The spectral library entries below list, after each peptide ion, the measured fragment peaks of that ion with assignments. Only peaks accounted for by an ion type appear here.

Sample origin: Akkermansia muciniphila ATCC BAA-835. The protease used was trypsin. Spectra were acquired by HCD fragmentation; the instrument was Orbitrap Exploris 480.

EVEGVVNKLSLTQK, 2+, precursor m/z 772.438
129.102 = 100.00 <y1-H2O>
130.086 = 17.37 <y1-NH3>
147.113 = 40.74 <y1>
201.123 = 30.40 <a2>
229.118 = 18.52 <b2>
376.223 = 15.36 <y3>
415.182 = 17.71 <b4>
593.858 = 21.31 <y11++>
658.383 = 40.85 <y12++>
763.427 = 45.49 <p-H2O++>
931.562 = 38.44 <y8>
1030.625 = 48.71 <y9>
1186.707 = 26.09 <y11>
1315.756 = 26.45 <y12>
Est. probability: 0.99

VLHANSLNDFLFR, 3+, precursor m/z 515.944
110.071 = 20.31 <imm(H)>
120.081 = 48.49 <imm(F)>
175.119 = 31.40 <y1>
230.078 = 11.16 <internal ND>
305.161 = 13.94 <y2-NH3>
322.187 = 52.69 <y2>
350.220 = 22.40 <b3>
421.254 = 30.08 <b4>
435.271 = 77.78 <y3>
509.945 = 13.06 <p-H2O+++>
535.302 = 15.28 <b5>
582.339 = 68.60 <y4>
594.337 = 11.01 <a6>
604.321 = 37.79 <b6-H2O>
622.331 = 87.01 <b6>
697.367 = 55.66 <y5>
717.402 = 12.25 <b7-H2O>
735.413 = 11.20 <b7>
794.385 = 32.45 <y6-NH3>
811.410 = 100.00 <y6>
964.478 = 15.65 <b9>
Est. probability: 0.99

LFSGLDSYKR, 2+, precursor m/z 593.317
120.081 = 27.91 <imm(F)>
175.119 = 13.42 <y1>
233.165 = 47.56 <a2>
261.160 = 16.64 <b2>
419.724 = 5.41 <y7++>
454.234 = 3.95 <y8-H2O++>
463.240 = 24.80 <y8++>
527.768 = 5.03 <y9-H2O++>
536.774 = 19.79 <y9++>
553.309 = 15.28 <y4>
584.313 = 6.19 <p-H2O++>
668.336 = 21.00 <y5>
781.421 = 7.18 <y6>
838.444 = 22.18 <y7>
925.474 = 100.00 <y8>
1072.539 = 15.04 <y9>
Est. probability: 0.99

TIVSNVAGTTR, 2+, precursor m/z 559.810
175.120 = 3.49 <y1>
187.144 = 94.14 <a2>
215.139 = 50.63 <b2>
301.150 = 4.74 <internal VSN>
314.207 = 6.30 <b3>
434.234 = 15.72 <y4>
505.272 = 38.33 <y5>
550.810 = 3.85 <p-H2O++>
604.340 = 12.70 <y6>
718.385 = 22.72 <y7>
787.404 = 3.52 <y8-H2O>
788.394 = 3.30 <y8-NH3>
805.416 = 73.73 <y8>
887.461 = 5.44 <y9-NH3>
904.485 = 100.00 <y9>
Est. probability: 0.99

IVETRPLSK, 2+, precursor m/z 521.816
129.102 = 17.12 <y1-H2O>
130.086 = 4.36 <y1-NH3>
147.113 = 6.91 <y1>
185.165 = 50.84 <a2>
213.160 = 17.09 <b2>
234.144 = 5.36 <y2>
415.739 = 5.93 <y7++>
444.282 = 4.02 <y4>
465.274 = 21.12 <y8++>
600.380 = 4.01 <y5>
701.430 = 23.17 <y6>
809.489 = 4.45 <b7>
812.461 = 9.76 <y7-H2O>
830.472 = 100.00 <y7>
896.521 = 4.81 <b8>
929.542 = 37.96 <y8>
Est. probability: 0.99

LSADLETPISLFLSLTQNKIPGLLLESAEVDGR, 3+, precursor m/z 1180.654
201.123 = 16.78 <b2>
232.139 = 18.69 <y2>
243.134 = 8.14 <internal LE>
254.149 = 7.19 <b3-H2O>
274.104 = 11.44 <internal SAD>
387.186 = 32.71 <b4>
472.277 = 13.08 <a5>
500.271 = 8.62 <b5>
629.312 = 10.41 <b6>
678.361 = 8.98 <y13++>
712.358 = 13.39 <b7-H2O>
730.366 = 14.40 <b7>
733.349 = 8.50 <y7>
862.397 = 9.58 <y8>
975.485 = 10.79 <y9>
1070.584 = 7.94 <y20++>
1088.572 = 8.26 <y10>
1127.125 = 7.15 <y21++>
1174.640 = 6.75 <p-H2O+++>
1200.656 = 8.54 <y22++>
1300.721 = 11.31 <y24++>
1355.718 = 67.23 <y13>
1405.795 = 100.00 <y26++>
1456.317 = 42.86 <y27++>
1468.792 = 9.95 <y14>
1520.824 = 20.46 <y28++>
1521.337 = 42.61 <y28++ iso1>
Est. probability: 0.90